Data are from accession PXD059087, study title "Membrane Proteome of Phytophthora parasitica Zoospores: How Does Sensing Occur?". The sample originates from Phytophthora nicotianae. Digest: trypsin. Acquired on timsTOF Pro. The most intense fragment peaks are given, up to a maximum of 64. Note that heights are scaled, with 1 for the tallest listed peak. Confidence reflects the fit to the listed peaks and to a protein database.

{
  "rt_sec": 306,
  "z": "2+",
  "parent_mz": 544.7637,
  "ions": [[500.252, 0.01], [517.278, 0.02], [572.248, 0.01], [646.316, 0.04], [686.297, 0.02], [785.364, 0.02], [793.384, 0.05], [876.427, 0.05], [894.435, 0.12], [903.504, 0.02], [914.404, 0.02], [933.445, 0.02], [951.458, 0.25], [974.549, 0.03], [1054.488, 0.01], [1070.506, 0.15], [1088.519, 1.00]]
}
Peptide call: HGTFENVER
Assignment confidence: 0.99
PTMs: none
Calculated mass: 1087.5047 Da
Error: +7.5 ppm
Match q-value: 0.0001
Residues whose order the peaks leave open: none
Peak labels: 517.278 is y4, 646.316 is y5, 793.384 is y6, 894.435 is y7, 951.458 is y8, 572.248 is b5, 686.297 is b6, 785.364 is b7, 914.404 is b8, 500.252 is y4-NH3, 876.427 is y7-H2O, 933.445 is y8-H2O, 1088.519 is parent